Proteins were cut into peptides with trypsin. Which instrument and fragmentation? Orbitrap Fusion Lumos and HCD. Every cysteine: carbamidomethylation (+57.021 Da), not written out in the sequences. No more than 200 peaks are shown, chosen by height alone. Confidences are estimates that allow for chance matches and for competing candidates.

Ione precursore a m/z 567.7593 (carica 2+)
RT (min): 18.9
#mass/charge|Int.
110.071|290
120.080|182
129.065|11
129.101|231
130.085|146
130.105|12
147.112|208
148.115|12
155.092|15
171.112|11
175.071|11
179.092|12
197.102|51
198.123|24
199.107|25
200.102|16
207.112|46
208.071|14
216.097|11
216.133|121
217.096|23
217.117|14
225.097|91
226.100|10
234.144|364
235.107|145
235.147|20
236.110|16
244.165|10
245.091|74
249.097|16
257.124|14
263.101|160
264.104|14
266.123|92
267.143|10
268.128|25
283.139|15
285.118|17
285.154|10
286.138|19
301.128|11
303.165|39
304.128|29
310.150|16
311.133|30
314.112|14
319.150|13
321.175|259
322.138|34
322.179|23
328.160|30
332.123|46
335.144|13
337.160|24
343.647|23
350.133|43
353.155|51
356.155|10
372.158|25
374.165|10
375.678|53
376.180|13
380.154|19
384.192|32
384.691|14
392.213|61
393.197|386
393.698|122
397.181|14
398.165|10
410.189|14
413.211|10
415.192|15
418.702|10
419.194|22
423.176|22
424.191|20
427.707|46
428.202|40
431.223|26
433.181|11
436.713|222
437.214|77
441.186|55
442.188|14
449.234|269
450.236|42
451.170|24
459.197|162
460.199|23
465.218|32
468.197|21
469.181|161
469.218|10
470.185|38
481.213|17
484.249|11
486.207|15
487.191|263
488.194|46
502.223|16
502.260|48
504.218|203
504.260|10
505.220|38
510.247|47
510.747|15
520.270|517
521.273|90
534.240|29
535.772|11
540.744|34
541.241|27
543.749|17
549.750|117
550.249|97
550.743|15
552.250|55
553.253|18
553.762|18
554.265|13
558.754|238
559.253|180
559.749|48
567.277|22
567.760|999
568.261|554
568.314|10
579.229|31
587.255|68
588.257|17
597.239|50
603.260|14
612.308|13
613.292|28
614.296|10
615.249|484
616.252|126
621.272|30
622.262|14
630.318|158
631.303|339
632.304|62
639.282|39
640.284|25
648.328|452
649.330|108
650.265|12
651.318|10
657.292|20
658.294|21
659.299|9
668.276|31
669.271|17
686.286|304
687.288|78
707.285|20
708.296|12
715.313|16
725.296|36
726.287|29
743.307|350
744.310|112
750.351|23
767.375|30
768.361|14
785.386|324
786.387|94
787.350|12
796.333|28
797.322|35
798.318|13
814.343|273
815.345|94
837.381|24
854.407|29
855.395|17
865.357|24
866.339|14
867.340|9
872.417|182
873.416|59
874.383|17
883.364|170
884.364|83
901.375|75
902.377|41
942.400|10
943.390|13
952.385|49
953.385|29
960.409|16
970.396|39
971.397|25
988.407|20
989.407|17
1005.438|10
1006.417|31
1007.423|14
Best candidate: (fo)-SFSHQAGASSK (confidence 0.85)
Elemental formula: C47H71N15O18
Matched intensity: 85%
Cleavages seen: 10 of 10
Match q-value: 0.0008
Observed mass: 1133.504 Da
Fragment matches:
567.760,p^2
568.261,p^2 M+1
520.270,y6
615.249,b5
648.328,y7
393.197,y8^2
234.144,y2
743.307,b7
631.303,y7-NH3
785.386,y8
686.286,b6
110.071,imm H
814.343,b8
449.234,y5
487.191,b4
321.175,y3
558.754,p-H2O^2
129.101,y1-H2O
436.713,y9^2
147.112,y1
872.417,y9
120.080,imm F
559.253,p-H2O^2 M+1
883.364,b9-H2O
459.197,a4
469.181,b4-H2O
263.101,b2
630.318,y7-H2O
130.085,y1-NH3
235.107,a2
616.252,b5 M+1
393.698,y8^2 M+1
216.133,y2-H2O
744.310,b7 M+1
649.330,y7 M+1
786.387,y8 M+1
815.345,b8 M+1
266.123,internal HQ
225.097,internal SH
521.273,y6 M+1
884.364,b9-H2O M+1
687.288,b6 M+1
437.214,y9^2 M+1
901.375,b9
245.091,b2-H2O
587.255,a5
632.304,y7-NH3 M+1
392.213,y4
873.416,y9 M+1
353.155,internal SHQ
197.102,internal SH-CO
597.239,b5-H2O
502.260,y6-H2O
510.247,y10^2
332.123,b3-H2O
427.707,y9-H2O^2
488.194,b4 M+1
350.133,b3
450.236,y5 M+1
902.377,b9 M+1
428.202,y9-NH3^2
303.165,y3-H2O
970.396,b10-H2O
470.185,b4-H2O M+1
725.296,b7-H2O
797.322,b8-NH3
322.138,a3
384.192,y8-H2O^2
668.276,b6-H2O
767.375,y8-H2O
328.160,internal QAGA
854.407,y9-H2O
726.287,b7-NH3
796.333,b8-H2O
431.223,y5-H2O
372.158,b7^2
971.397,b10-H2O M+1
337.160,internal HQA
460.199,a4 M+1
343.647,b6^2
322.179,y3 M+1
658.294,a6
424.191,internal SHQA
988.407,b10
235.147,y2 M+1
588.257,a5 M+1
989.407,b10 M+1
855.395,y9-NH3
236.110,a2 M+1
715.313,a7
200.102,internal QA
960.409,a10
510.747,y10^2 M+1
257.124,internal QAG
768.361,y8-NH3
217.117,y2-NH3
264.104,b2 M+1
384.691,y8-H2O^2 M+1
335.144,internal SHQ-H2O
130.105,y1-H2O M+1
148.115,y1 M+1
175.071,internal SS
216.097,internal GAS
129.065,internal AG
226.100,internal SH M+1
659.299,a6 M+1